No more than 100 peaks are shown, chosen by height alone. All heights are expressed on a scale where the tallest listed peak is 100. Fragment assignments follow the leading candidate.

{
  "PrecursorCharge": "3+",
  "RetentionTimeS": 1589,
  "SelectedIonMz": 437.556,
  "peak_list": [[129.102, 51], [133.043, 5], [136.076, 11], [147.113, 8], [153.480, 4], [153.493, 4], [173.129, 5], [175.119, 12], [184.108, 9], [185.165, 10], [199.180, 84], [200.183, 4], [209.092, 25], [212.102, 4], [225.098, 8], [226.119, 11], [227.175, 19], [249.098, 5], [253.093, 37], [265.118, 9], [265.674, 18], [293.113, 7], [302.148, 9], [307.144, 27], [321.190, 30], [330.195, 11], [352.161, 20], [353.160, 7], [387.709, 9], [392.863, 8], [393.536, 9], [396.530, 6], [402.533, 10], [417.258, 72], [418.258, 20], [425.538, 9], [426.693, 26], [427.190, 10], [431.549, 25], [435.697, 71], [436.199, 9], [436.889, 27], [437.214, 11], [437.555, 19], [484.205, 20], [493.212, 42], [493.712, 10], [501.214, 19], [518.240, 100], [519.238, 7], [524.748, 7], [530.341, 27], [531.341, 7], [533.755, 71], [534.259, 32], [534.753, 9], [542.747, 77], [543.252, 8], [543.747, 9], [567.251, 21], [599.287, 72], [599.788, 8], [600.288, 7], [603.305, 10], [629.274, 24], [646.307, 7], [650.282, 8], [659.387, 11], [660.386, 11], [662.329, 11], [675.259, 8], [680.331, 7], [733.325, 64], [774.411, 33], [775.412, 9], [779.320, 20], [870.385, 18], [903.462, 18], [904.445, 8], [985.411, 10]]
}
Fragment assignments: 147.113 = y1, 307.144 = y2, 518.240 = y4, 646.307 = y5, 733.325 = y6, 870.385 = y7, 435.697 = y7++, 985.411 = y8, 493.212 = y8++, 542.747 = y9++, 599.287 = y10++, 227.175 = b2, 129.102 = y1-H2O, 501.214 = y4-NH3, 629.274 = y5-NH3, 426.693 = y7-H2O++, 484.205 = y8-H2O++, 199.180 = a2, 431.549 = p-H2O+++, 437.555 = p+++, 184.108 = internal PN-CO, 212.102 = internal PN, 225.098 = internal HS, 226.119 = internal QP, 253.093 = internal DH, 352.161 = internal VDH, 133.043 = immonium C(cam), 200.183 = a2 13C, 436.199 = y7++ 13C, 493.712 = y8++ 13C, 519.238 = y4 13C, 543.252 = y9++ 13C, 599.788 = y10++ 13C, 600.288 = y10++ 13C2
Interpretation: LLVDHSQPNC[+57.0215]K
Match confidence: very high
PTMs: carbamidomethylation on C10
Formula: C55H91N17O18S
Share of listed intensity explained: 57%
Bonds covered: 9 of 10
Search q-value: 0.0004
Order taken from the database: P8-N9

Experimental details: Enzyme used for proteolysis: trypsin. For these measurements the instrument was Q Exactive and fragmentation was done by HCD.